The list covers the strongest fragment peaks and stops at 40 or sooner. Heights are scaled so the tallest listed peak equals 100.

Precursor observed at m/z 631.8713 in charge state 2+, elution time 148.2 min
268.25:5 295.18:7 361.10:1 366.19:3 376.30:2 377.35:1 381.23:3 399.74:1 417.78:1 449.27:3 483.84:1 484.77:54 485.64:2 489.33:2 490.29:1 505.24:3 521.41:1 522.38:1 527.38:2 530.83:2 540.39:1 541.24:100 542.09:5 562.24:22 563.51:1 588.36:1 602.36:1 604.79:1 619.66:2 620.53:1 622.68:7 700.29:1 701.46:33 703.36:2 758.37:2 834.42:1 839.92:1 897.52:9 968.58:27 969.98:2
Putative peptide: (tmt)-FQPVPVALY
Estimated confidence: 99%
Modified residues: a TMT 6/10/11-plex tag on the N-terminus | Calculated mass: 1261.7273 Da | Matched intensity: 33% | Bond coverage: 4 of 8 | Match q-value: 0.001 | Organism: Paratrimastix pyriformis | Observed mass: 1261.728 Da | Peptide ends: one end was not made by the enzyme | Residues whose order the peaks leave open: F1-Q2, P3-V4, P5-V6, L8-Y9
Peak annotations: y2 295.18; y3 366.19; b2 505.24; y5 562.24; b4 701.46; y7 758.37; b6 897.52; b7 968.58

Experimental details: Taxonomy: Paratrimastix pyriformis. Sample details: material: cells; tmt channels: differential centrifugation subcellular fractions (LOPIT). The digest was prepared with trypsin. The instrument in this experiment was Orbitrap Fusion; ions were fragmented by CID. Fragments were measured at unit resolution, so match them within 0.5 m/z.